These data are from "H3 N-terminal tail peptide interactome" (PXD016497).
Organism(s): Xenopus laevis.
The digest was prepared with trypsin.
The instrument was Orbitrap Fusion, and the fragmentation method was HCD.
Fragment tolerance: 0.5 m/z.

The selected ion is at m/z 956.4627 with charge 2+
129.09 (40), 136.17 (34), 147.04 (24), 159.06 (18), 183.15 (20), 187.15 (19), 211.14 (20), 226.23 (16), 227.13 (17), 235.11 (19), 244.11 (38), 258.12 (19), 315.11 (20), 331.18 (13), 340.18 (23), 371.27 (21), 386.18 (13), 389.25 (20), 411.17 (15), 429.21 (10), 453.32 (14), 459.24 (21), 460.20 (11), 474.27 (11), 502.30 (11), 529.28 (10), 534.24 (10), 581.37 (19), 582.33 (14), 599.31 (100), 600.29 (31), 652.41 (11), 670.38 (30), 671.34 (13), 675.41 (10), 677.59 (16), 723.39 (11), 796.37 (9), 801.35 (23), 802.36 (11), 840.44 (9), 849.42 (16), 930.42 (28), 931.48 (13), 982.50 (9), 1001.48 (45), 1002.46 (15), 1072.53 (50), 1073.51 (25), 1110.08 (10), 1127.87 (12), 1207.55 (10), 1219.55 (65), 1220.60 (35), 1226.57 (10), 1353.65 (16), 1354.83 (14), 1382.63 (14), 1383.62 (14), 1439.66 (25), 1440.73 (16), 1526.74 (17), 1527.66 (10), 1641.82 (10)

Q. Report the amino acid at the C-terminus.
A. The residue is lysine (K).

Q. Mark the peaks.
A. 147.04 [y1], 389.25 [y3], 502.30 [y4], 599.31 [y5], 670.38 [y6], 801.35 [y7], 930.42 [y8], 1001.48 [y9], 1072.53 [y10], 1219.55 [y11], 1382.63 [y12], 1439.66 [y13], 1526.74 [y14], 1641.82 [y15], 386.18 [b4], 840.44 [b8], 982.50 [b10], 129.09 [y1-H2O], 581.37 [y5-H2O], 652.41 [y6-H2O], 136.17 [imm Y], 600.29 [y5 isotope], 671.34 [y6 isotope], 802.36 [y7 isotope], 931.48 [y8 isotope], 1002.46 [y9 isotope], 1073.51 [y10 isotope], 1220.60 [y11 isotope], 1383.62 [y12 isotope], 1440.73 [y13 isotope], 1527.66 [y14 isotope]

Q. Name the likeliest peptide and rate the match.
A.
1. AAQDSGYFAAEMAPIELK (prob. 99%)

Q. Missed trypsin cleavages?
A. Zero missed sites.